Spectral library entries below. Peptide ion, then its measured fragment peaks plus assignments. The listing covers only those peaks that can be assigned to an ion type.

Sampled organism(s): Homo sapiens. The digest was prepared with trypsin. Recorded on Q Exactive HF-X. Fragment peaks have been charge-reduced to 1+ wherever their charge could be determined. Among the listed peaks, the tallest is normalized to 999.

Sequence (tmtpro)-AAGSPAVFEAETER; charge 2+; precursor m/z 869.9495
112.0872	137	Imm-R-NH3
120.0810	153	Imm-F
158.0926	128	y1-NH3
175.1191	999	y1
305.2139	419	tag ion
348.2565	258	a1
376.2518	569	b1
405.2094	382	y3
447.2885	236	b2
504.3104	185	b3
605.2895	645	y5
759.4330	326	b6
858.5020	349	b7
881.3981	174	y7
1148.5594	607	y10
1235.5941	160	y11
1292.6106	377	y12
1363.6492	630	y13
How sure: 99%

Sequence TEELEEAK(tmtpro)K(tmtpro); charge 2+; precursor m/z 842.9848
203.1028	108	a2
231.0977	295	b2
305.2141	182	tag ion
360.1401	270	b3
451.3203	350	y1
883.6221	143	y2
954.6599	250	y3
1083.7030	239	y4
1206.6554	59	a8
1212.7446	158	y5
1234.6490	249	b8
1325.8282	151	y6
1454.8717	104	y7
1684.9626	999	prec
How sure: 99%